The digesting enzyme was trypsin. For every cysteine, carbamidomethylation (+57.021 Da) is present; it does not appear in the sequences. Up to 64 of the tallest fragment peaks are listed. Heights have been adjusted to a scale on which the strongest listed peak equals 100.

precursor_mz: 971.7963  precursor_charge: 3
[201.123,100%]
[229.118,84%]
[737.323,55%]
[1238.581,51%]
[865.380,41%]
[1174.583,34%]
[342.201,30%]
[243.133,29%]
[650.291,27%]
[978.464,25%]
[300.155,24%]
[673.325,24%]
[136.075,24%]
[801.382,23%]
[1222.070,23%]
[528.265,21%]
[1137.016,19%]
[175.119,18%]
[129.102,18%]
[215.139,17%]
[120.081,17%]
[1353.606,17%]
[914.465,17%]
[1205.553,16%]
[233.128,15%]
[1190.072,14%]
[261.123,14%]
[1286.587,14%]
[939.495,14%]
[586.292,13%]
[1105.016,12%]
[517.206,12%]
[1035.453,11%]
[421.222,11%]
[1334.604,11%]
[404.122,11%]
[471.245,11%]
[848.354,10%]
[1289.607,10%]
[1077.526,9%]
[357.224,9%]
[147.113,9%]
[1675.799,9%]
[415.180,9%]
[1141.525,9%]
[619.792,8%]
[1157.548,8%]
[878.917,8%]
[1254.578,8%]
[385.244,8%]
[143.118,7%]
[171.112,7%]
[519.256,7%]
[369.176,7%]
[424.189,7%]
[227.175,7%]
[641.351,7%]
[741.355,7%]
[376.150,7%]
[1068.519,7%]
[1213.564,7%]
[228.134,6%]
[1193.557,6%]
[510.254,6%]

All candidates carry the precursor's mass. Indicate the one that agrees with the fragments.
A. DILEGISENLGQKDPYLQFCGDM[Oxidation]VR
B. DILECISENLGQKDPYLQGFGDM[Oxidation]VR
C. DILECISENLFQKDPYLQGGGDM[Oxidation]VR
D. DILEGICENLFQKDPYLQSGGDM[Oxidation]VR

Choose D, DILEGICENLFQKDPYLQSGGDM[Oxidation]VR.

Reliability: near certain, 99%
Peak annotations: imm(F) 120.081, imm(Y) 136.075, internal-GI-CO 143.118, internal-GI 171.112, y1 175.119, a2 201.123, internal-LE-CO 215.139, internal-IL 227.175, internal-NL 228.134, b2 229.118, internal-PY-CO 233.128, internal-LE 243.133, internal-PY 261.123, internal-LEG 300.155, b3 342.201, y3-CH4SO 357.224, internal-DPY 376.150, internal-CEN 404.122, y3 421.222, y8-H2O^2 424.189, b4 471.245, b5-H2O 510.254, internal-ICEN 517.206, internal-FQKD 519.256, b5 528.265, y6-CH4SO 586.292, y11^2 619.792, b6 641.351, y6 650.291, y7-CH4SO 673.325, y7 737.323, y13^2 741.355, b7 801.382, y8-NH3 848.354, y8 865.380, y15^2 878.917, y9-CH4SO 914.465, y9 978.464, y10-CH4SO 1077.526, y19-CH4SO^2 1105.016, y19^2 1137.016, y10 1141.525, b10 1157.548, y11-CH4SO 1174.583, y21-CH4SO^2 1190.072, y20^2 1193.557, y21-NH3^2 1213.564, y21^2 1222.070, y11 1238.581, y22^2 1286.587, y12-CH4SO 1289.607, y12 1353.606, b14 1675.799